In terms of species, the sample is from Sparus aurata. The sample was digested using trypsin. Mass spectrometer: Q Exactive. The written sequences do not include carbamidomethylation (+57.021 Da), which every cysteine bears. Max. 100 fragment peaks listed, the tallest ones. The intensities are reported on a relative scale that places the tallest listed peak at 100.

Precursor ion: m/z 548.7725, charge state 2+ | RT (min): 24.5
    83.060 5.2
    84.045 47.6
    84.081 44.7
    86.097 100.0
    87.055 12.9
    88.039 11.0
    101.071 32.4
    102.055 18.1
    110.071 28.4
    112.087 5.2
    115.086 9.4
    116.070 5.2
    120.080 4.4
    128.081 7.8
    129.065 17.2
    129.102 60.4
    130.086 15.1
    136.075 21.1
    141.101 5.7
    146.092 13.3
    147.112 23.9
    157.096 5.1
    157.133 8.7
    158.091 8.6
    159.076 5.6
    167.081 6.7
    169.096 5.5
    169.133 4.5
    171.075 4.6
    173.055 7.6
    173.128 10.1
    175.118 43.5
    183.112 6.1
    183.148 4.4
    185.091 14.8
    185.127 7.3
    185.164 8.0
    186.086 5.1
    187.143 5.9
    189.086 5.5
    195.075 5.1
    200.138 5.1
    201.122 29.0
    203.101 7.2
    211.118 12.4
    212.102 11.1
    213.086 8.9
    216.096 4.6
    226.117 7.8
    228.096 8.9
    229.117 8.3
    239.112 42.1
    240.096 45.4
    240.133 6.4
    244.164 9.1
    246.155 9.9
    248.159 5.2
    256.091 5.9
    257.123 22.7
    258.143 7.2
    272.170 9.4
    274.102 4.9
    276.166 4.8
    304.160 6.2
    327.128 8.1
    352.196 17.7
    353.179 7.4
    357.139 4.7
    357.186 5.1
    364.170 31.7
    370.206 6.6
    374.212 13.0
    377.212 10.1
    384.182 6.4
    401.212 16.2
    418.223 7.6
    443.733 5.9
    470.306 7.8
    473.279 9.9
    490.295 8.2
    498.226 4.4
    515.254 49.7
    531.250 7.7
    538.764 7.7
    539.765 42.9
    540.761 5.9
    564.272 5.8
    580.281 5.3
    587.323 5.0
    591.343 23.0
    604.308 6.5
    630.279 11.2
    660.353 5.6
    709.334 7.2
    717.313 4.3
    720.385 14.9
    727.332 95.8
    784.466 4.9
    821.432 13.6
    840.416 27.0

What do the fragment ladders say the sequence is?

Converting the precursor at m/z 548.7725 (2+) to neutral mass gives 1095.530 Da.

y ladder, read from the C-terminal end, beginning with water plus a proton (19.018):
y1 175.118: +156.100 = R
y2 304.160: +129.042 = E
y3 401.212: +97.052 = P
y4 515.254: +114.042 = N
y5 630.279: +115.025 = D
y6 727.332: +97.053 = P
y7 840.416: +113.084 = L/I
From the last y ion to the intact peptide (MH+): 256.12 = a gap consistent with Q + Q

b ladder (N-terminus first), start = proton (1.007):
b2 257.123: +256.116 = a gap consistent with Q + Q
b3 370.206: +113.083 = L/I

What the steps support is {256.116}LPDNPER; they leave the rest open. Read L as L or I.

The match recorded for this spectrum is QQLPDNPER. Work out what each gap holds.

The gap of 256.116 is QQ, calculated 256.117.
Calculated mass 1095.531 Da; observed 1095.530 Da.

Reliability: very high, 99%
Fragment annotation:
84.045,imm(E-H2O)
86.097,imm(L/I)
87.055,imm(N)
88.039,imm(D)
101.071,a1
102.055,imm(E)
112.087,imm(R-NH3)
158.091,y1-NH3
175.118,y1
185.091,PD-CO internal
212.102,NP internal
213.086,PD internal
239.112,b2-H2O
240.096,b2-NH3
257.123,b2
304.160,y2
327.128,PDN internal
352.196,b3-H2O
353.179,b3-NH3
364.170,y6²⁺
370.206,b3
384.182,y3-NH3
401.212,y3
498.226,y4-NH3
515.254,y4
539.765,p-H2O²⁺
564.272,b5-H2O
630.279,y5
727.332,y6
840.416,y7